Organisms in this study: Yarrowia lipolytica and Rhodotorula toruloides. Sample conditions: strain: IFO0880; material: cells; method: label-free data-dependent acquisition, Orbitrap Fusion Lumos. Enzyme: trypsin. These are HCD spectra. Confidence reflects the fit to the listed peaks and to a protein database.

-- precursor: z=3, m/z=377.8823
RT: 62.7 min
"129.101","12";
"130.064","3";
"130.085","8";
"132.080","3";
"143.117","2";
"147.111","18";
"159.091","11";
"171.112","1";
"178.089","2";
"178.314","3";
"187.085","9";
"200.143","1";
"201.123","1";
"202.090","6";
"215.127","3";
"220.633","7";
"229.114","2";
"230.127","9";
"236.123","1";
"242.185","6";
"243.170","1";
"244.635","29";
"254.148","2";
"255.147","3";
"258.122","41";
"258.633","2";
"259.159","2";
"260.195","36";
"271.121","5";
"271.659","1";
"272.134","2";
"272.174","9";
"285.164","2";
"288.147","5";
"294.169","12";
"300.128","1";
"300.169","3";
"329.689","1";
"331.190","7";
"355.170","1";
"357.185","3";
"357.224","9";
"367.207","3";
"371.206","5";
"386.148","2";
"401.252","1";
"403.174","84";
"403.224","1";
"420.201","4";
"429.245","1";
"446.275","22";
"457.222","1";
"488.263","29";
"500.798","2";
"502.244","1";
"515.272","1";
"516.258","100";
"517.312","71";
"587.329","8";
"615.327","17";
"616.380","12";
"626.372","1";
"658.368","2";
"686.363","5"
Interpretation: MRDIVAWLK
Posterior probability: 99%
Modifications: none | Intensity explained: 82% | Order not shown by the fragments: none
Fragment matches: 147.111 = y1, 260.195 = y2, 446.275 = y3, 517.312 = y4, 259.159 = y4 2+, 616.380 = y5, 500.798 = y8 2+, 288.147 = b2, 403.174 = b3, 202.090 = b3 2+, 516.258 = b4, 258.633 = b4 2+, 615.327 = b5, 686.363 = b6, 129.101 = y1-H2O, 130.085 = y1-NH3, 242.185 = y2-H2O, 243.170 = y2-NH3, 429.245 = y3-NH3, 215.127 = y3-NH3 2+, 271.121 = b2-NH3, 386.148 = b3-NH3, 488.263 = a4, 587.329 = a5, 658.368 = a6, 143.117 = internal-VA-CO, 171.112 = internal-VA, 230.127 = internal-AW-CO, 258.122 = internal-AW, 272.134 = internal-RD, 272.174 = internal-WL-CO, 300.169 = internal-WL, 371.206 = internal-AWL, 159.091 = immonium W